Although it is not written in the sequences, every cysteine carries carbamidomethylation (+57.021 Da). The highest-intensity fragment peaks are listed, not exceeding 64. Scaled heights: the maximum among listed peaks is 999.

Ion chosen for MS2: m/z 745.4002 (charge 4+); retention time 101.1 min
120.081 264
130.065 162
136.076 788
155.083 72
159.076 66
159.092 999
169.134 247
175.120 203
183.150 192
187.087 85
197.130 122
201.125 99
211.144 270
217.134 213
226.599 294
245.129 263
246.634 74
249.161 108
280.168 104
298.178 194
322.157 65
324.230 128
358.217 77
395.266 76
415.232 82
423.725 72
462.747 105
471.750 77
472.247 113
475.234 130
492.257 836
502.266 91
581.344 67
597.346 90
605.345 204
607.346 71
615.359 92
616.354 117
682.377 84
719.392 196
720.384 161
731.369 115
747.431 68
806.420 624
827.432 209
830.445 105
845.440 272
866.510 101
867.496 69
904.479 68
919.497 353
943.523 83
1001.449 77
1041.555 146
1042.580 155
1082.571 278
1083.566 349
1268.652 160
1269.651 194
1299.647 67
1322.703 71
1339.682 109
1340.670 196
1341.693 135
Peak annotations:
175.120	y1 +R
492.257	y4 +PGY
246.634	y4++
605.345	y5 +L
719.392	y6 +N
806.420	y7 +S
919.497	y8 +L
1082.571	y9 +Y
1268.652	y10 +W
1339.682	y11 +A
245.129	b2 +PF
358.217	b3 +I
415.232	b4 +G
502.266	b5 +S
615.359	b6 +L
845.440	b8 +ET
1041.555	b10 +PV
475.234	y4-NH3
597.346	b6-H2O
827.432	b8-H2O
217.134	a2
155.083	internal-PG
169.134	internal-PV-CO
183.150	internal-PL-CO
197.130	internal-PV
201.125	internal-SL
211.144	internal-PL
280.168	internal-TPV-H2O
298.178	internal-TPV
324.230	internal-PLI
395.266	internal-PLIA
472.247	internal-PVTSS
581.344	internal-PLIAW
120.081	immonium F
136.076	immonium Y
159.092	immonium W
1083.566	y9 M+1
1269.651	y10 M+1
Proposed peptides:
1. PFIGSLETPVTSSPLIAWYLSNLPGYR (confidence 0.99)
Calculated monoisotopic mass: 2977.5589 Da; Share of listed intensity explained: 76%; Source protein: Photosystem I reaction center subunit XI, chloroplastic (PSAL, Q9SUI4); Position in protein: 69-95; Precursor neutral mass: 2977.572 Da; Order taken from the database: P1-F2, E7-T8, P9-V10, T11-I16, P24-Y26

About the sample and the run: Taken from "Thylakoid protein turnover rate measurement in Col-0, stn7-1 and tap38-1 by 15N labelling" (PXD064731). Sampled organism(s): Arabidopsis thaliana. Sample details: strain: Col-0; genotype: wild type; treatment: 15N metabolic labelling. The enzyme used for digestion was trypsin. Which instrument and fragmentation? Orbitrap Exploris 240 and HCD.